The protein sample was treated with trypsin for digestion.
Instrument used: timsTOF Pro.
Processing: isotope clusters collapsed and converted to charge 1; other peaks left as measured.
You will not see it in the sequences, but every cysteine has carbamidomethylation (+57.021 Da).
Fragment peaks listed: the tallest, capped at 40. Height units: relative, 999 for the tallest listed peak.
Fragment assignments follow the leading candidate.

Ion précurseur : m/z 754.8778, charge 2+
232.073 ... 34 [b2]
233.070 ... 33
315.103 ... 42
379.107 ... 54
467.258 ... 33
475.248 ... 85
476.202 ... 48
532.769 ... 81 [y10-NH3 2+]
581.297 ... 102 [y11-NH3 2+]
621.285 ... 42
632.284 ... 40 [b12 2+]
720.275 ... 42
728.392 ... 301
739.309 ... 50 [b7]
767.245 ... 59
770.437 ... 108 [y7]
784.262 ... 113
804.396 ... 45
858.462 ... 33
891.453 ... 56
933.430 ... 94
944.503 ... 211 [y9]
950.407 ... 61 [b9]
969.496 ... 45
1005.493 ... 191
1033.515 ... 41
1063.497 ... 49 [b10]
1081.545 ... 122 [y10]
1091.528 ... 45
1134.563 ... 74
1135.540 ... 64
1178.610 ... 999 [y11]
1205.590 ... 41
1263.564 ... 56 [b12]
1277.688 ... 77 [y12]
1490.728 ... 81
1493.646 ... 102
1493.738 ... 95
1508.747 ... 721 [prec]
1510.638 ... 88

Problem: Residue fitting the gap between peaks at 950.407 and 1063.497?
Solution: Gap: 113.090 | Match: leucine or isoleucine (L/I) | Residue mass: 113.084

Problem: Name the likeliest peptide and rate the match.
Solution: CAVPHSSPNLAEVK
Conf.: near certain, 99%
Other possibilities: nothing close

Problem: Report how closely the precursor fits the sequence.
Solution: The deviation from the calculated m/z of 754.8799 is -2.8 ppm.

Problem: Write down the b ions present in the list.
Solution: b2, b7, b9, b10 and b12.

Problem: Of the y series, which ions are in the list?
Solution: y7, y9, y10, y11 and y12.

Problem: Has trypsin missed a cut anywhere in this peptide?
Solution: There are none.